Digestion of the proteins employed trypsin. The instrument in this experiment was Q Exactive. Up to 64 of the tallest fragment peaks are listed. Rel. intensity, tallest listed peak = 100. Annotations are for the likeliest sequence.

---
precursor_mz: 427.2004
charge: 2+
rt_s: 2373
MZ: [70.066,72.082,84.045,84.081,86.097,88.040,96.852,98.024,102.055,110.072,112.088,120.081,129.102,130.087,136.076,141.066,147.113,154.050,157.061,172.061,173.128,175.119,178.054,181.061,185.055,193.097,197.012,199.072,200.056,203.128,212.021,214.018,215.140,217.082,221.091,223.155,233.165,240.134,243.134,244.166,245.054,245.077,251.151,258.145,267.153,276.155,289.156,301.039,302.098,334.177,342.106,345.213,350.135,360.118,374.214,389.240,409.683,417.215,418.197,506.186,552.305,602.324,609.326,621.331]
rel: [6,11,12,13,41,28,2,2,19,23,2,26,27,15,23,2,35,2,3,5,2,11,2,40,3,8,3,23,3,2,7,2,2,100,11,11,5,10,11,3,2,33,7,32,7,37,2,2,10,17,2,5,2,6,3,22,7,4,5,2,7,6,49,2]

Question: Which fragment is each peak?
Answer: 147.113 -> y1, 276.155 -> y2, 389.240 -> y3, 552.305 -> y4, 609.326 -> y5, 245.077 -> b2, 302.098 -> b3, 129.102 -> y1-18, 130.087 -> y1-17, 258.145 -> y2-18, 88.040 -> a1, 217.082 -> a2, 418.197 -> precursor-18^2, 193.097 -> int. GY-28, 215.140 -> int. IE-28, 221.091 -> int. GY, 243.134 -> int. IE, 334.177 -> int. GYI, 350.135 -> int. EGY, 84.045 -> Imm-E-18, 84.081 -> Imm-K-17, 86.097 -> Imm-L/I, 102.055 -> Imm-E, 136.076 -> Imm-Y

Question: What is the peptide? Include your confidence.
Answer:
1. DEGYIEK (confidence 99%)

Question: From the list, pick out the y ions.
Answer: y1, y2, y3, y4 and y5.

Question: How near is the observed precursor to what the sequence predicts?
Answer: The calculated value is m/z 427.2005, and the resulting error is -0.3 ppm.